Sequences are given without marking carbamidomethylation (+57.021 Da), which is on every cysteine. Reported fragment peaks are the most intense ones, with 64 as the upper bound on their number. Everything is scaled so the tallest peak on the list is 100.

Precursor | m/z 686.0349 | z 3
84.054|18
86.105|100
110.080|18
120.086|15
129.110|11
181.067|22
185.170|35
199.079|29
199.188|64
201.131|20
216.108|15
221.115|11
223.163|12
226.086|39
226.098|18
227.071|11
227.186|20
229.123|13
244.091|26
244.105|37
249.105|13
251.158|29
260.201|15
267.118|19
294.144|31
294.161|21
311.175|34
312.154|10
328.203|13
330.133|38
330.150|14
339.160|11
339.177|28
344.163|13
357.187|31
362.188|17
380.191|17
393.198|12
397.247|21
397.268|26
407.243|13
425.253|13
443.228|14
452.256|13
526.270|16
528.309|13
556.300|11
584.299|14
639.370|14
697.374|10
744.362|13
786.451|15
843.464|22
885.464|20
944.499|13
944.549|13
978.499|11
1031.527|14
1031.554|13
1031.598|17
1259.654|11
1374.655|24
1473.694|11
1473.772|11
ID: ENIIIVDDLSTGFLEHIK
Posterior probability: 50%
Close rivals: ENIIIVDDLSTGFLEHLK - 50%
These differ only by I and L, which have the same mass.
Ions assigned, assuming the first:
b2-H2O 226.086
b2-NH3 227.071
b2 244.091
y2 260.201
y5-H2O^2 311.175
b3-H2O 339.160
b3 357.187
LEH internal 380.191
y3 397.247
b4-H2O 452.256
y5 639.370
y6 786.451
y7 843.464
y8 944.499
y9 1031.554
y11 1259.654
y12 1374.655
y13 1473.772

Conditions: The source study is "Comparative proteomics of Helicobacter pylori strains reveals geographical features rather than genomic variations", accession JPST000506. Experimental condition: organism: Helicobacter pylori. The digesting enzyme was trypsin.